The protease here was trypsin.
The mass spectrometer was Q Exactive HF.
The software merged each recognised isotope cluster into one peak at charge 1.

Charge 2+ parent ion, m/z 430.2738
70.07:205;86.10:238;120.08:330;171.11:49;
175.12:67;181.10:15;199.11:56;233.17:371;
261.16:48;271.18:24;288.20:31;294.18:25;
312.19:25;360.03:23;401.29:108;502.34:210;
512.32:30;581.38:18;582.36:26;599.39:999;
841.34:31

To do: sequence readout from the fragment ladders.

Precursor record: m/z 430.2738 | charge 2+ | neutral mass 858.533 Da.

y series (read from the C-terminus; start 19.018, water plus a proton):
y1 175.12: +156.10 = R
y2 288.20: +113.08 = L/I
y3 401.29: +113.09 = L/I
y4 502.34: +101.05 = T
y5 599.39: +97.05 = P
Remaining mass between the last y ion and MH+: 260.15 = perhaps F + L/I (order unknown)

What the steps support is [gap 260.15]PTLLR; they leave the rest open. L is written for L/I.

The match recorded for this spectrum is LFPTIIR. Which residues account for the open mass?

Gap 260.15 -> LF (260.152)
Total: 858.533 Da calculated, 858.533 Da from the precursor.

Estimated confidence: 99%
Labelled peaks:
m/z 70.07: immonium P
m/z 86.10: immonium L/I
m/z 120.08: immonium F
m/z 171.11: int(PT-CO)
m/z 175.12: y1
m/z 181.10: int(PT-H2O)
m/z 199.11: int(PT)
m/z 233.17: a2
m/z 261.16: b2
m/z 271.18: y2-NH3
m/z 288.20: y2
m/z 294.18: int(PTI-H2O)
m/z 312.19: int(PTI)
m/z 401.29: y3
m/z 502.34: y4
m/z 581.38: y5-H2O
m/z 582.36: y5-NH3
m/z 599.39: y5